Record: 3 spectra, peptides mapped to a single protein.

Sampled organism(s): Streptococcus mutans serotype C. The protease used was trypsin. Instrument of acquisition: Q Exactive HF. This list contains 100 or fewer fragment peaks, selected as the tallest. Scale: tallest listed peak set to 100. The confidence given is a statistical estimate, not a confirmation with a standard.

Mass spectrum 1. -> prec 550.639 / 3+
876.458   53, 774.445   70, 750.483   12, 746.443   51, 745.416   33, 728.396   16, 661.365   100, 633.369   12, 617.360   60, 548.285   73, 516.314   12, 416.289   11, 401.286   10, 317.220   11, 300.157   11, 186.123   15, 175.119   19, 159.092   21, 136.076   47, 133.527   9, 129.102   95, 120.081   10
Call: RYVELIMQTDIIR (very high, 99%)
Labelled peaks: 175.119 [y(1)], 401.286 [y(3)], 516.314 [y(4)], 617.360 [y(5)], 745.416 [y(6)], 876.458 [y(7)], 548.285 [b(4)], 661.365 [b(5)], 774.445 [b(6)], 728.396 [y(6)-NH3], 633.369 [a(5)], 136.076 [immonium Y]

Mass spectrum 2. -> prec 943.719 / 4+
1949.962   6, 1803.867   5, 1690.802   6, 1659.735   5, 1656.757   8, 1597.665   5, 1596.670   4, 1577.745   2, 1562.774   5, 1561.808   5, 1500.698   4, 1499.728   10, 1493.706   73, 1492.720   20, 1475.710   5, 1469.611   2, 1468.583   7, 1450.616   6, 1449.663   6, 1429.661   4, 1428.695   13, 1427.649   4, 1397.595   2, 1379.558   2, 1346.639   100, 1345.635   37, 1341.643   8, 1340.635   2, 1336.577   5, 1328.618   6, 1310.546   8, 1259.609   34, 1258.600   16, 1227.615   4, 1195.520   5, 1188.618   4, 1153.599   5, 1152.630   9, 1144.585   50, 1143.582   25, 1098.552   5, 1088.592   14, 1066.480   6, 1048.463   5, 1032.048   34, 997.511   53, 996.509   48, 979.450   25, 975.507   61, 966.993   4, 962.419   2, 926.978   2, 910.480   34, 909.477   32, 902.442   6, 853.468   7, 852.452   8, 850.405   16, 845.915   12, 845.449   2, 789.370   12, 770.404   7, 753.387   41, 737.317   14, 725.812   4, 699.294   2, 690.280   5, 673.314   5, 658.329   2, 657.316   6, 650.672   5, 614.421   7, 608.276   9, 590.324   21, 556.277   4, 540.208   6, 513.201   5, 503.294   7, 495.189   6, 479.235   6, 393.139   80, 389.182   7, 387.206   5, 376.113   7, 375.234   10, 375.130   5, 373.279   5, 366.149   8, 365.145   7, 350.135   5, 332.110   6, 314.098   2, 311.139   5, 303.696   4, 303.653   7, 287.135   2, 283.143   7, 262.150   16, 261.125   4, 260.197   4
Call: NNHLEELESEDSAQILPYQSAQEFRNDLQLIK (very high, 99%)
Labelled peaks: 260.197 [y(2)], 373.279 [y(3)], 614.421 [y(5)], 845.449 [y(14)++], 926.978 [y(15)++], 975.507 [y(16)++], 650.672 [y(16)+++], 1032.048 [y(17)++], 1088.592 [y(18)++], 1152.630 [y(19)++], 1098.552 [y(28)+++], 366.149 [b(3)], 479.235 [b(4)], 608.276 [b(5)], 737.317 [b(6)], 850.405 [b(7)], 979.450 [b(8)], 1066.480 [b(9)], 1195.520 [b(10)], 1310.546 [b(11)], 1397.595 [b(12)], 699.294 [b(12)++], 1596.670 [b(14)], 966.993 [y(16)-NH3++], 962.419 [b(8)-NH3], 1048.463 [b(9)-H2O], 1379.558 [b(12)-H2O], 690.280 [b(12)-H2O++], 1450.616 [b(13)-H2O], 725.812 [b(13)-H2O++], 287.135 [internal SAQ], 314.098 [internal SED-H2O], 332.110 [internal SED], 389.182 [internal PYQ], 1597.665 [b(14) 13C]

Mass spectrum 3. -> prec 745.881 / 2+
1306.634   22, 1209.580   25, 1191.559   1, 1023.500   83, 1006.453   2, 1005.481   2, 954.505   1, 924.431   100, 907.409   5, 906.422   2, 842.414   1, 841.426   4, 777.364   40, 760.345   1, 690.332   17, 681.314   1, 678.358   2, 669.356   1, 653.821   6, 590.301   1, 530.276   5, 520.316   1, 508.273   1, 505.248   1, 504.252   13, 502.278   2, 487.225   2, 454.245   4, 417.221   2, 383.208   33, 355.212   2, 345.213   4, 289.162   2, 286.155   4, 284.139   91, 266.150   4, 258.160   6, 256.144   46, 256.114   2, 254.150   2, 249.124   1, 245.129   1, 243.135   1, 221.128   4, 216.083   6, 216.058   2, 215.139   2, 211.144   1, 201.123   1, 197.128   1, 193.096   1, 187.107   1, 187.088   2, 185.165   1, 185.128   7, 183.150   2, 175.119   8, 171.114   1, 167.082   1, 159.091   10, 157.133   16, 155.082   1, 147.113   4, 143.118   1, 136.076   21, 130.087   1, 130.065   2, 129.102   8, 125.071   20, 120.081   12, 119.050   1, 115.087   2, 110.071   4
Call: AIPWVFSWSQNR (very high, 99%)
Labelled peaks: 175.119 [y(1)], 289.162 [y(2)], 417.221 [y(3)], 504.252 [y(4)], 690.332 [y(5)], 777.364 [y(6)], 924.431 [y(7)], 1023.500 [y(8)], 1209.580 [y(9)], 1306.634 [y(10)], 653.821 [y(10)++], 185.128 [b(2)], 487.225 [y(4)-NH3], 760.345 [y(6)-NH3], 906.422 [y(7)-H2O], 907.409 [y(7)-NH3], 1005.481 [y(8)-H2O], 1191.559 [y(9)-H2O], 157.133 [a(2)], 183.150 [internal IP-CO], 211.144 [internal IP], 256.144 [internal PW-CO], 258.160 [internal WV-CO], 284.139 [internal PW], 286.155 [internal WV], 383.208 [internal PWV], 530.276 [internal PWVF], 120.081 [immonium F], 159.091 [immonium W]

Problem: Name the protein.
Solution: Phosphoenolpyruvate carboxylase (ppc, Q8DV10).

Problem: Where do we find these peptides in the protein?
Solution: RYVELIMQTDIIR (180-192), NNHLEELESEDSAQILPYQSAQEFRNDLQLIK (340-371), AIPWVFSWSQNR (741-752).

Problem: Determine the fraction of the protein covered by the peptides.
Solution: The protein has 907 residues and they cover 57 of them (6%).